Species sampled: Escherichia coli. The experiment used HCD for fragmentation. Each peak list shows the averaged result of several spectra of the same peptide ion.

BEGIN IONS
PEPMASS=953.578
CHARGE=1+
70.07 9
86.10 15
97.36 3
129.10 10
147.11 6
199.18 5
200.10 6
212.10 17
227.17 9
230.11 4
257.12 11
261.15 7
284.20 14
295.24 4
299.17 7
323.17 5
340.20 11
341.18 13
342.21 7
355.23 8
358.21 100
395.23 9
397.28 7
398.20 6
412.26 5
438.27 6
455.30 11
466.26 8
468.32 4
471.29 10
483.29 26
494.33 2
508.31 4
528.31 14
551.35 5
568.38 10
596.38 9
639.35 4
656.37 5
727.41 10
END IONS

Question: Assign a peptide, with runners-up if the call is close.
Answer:
1. LIAQGLPNK (confidence 0.99)

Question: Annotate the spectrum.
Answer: y1 +K = 147.11 | y2 +N = 261.15 | y3 +P = 358.21 | y4 +L = 471.29 | y5 +G = 528.31 | y6 +Q = 656.37 | y7 +A = 727.41 | b2 +LI = 227.17 | b5 +AQG = 483.29 | b6 +L = 596.38 | y1-H2O = 129.10 | y3-H2O = 340.20 | y6-NH3 = 639.35 | b5-NH3 = 466.26 | a2 = 199.18 | a5 = 455.30 | a6 = 568.38 | internal AQ = 200.10 | internal PN = 212.10 | internal AQG = 257.12 | internal QGL = 299.17 | P immonium = 70.07 | L/I immonium = 86.10

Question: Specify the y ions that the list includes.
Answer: y1, y2, y3, y4, y5, y6 and y7.

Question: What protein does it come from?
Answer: Nitrate/nitrite response regulator protein NarL (narL, P0AF28), residues 166 to 174.